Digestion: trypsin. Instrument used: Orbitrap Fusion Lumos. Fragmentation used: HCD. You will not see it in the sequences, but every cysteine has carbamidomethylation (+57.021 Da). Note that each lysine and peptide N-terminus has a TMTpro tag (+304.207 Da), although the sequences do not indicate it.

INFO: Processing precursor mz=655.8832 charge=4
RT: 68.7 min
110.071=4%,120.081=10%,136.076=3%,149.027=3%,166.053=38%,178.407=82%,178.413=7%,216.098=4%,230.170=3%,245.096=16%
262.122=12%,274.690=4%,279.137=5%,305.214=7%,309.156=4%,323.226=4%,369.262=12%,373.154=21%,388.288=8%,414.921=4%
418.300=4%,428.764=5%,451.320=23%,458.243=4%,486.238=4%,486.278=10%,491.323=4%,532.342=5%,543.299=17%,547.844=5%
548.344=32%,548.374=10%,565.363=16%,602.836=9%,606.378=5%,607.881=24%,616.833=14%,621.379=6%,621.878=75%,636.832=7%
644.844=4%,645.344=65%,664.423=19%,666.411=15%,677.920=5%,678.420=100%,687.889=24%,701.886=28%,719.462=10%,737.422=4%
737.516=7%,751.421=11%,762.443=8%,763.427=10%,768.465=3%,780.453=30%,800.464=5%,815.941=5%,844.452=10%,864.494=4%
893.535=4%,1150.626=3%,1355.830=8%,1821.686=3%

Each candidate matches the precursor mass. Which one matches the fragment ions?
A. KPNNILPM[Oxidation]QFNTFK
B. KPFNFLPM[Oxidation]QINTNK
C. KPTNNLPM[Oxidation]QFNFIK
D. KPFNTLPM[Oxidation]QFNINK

B (KPFNFLPM[Oxidation]QINTNK).

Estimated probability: 0.99
Assignments: 451.32 y1, 565.36 y2, 666.41 y3, 780.45 y4, 893.54 y5, 763.43 y10^2, 737.52 b1, 369.26 b1^2, 491.32 b3^2, 548.34 b4^2, 621.88 b5^2, 1355.83 b6, 678.42 b6^2, 800.46 b8^2, 864.49 b9^2, 762.44 y4-H2O, 1150.63 y7-H2O, 373.15 int(PM[Oxidation]Q), 486.24 int(LPM[Oxidation]Q), 120.08 Imm-F, 305.21 cleaved tag